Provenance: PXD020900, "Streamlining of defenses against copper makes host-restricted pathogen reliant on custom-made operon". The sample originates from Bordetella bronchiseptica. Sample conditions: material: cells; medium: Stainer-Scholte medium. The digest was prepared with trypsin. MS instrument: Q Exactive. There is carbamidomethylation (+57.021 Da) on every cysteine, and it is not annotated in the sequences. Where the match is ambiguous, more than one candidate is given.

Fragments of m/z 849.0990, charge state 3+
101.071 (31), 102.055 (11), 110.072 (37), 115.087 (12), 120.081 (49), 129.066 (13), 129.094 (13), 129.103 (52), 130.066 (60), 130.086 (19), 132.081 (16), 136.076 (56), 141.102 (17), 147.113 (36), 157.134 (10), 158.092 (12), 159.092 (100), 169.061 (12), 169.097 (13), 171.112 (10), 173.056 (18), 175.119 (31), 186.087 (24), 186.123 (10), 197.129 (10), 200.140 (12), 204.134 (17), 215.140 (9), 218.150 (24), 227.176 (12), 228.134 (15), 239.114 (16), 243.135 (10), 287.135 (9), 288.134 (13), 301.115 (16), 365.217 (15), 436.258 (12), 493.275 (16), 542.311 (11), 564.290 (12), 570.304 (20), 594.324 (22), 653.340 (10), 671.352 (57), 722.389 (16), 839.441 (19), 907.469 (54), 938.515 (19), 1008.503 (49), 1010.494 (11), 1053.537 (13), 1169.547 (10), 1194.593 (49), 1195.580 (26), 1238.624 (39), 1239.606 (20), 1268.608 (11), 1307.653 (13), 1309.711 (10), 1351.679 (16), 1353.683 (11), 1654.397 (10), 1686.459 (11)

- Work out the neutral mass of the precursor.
  2544.275 Da, calculated as (m/z − 1.00728) × 3.

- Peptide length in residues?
  24 residues in total.

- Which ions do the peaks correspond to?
  147.113: y1; 218.150: y2; 365.217: y3; 436.258: y4; 493.275: y5; 594.324: y6; 722.389: y7; 907.469: y9; 1008.503: y10; 1194.593: y11; 1307.653: y12; 570.304: b5; 671.352: b6; 839.441: b8; 938.515: b9; 1053.537: b10; 1238.624: b12; 1351.679: b13; 130.086: y1-NH3; 200.140: y2-H2O; 653.340: b6-H2O; 129.103: a2; 542.311: a5; 129.066: int. GA; 141.102: int. PA-CO; 158.092: int. GQ-CO; 169.097: int. PA; 171.112: int. AV; 173.056: int. DG; 186.087: int. GQ; 239.114: int. HT; 287.135: int. TGQ; 288.134: int. WT; 301.115: int. DGQ; 101.071: Imm-Q; 110.072: Imm-H; 120.081: Imm-F; 136.076: Imm-Y; 159.092: Imm-W

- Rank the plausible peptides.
  VGYLHTPAVDGQIWTGQQTGAFAK - 0.99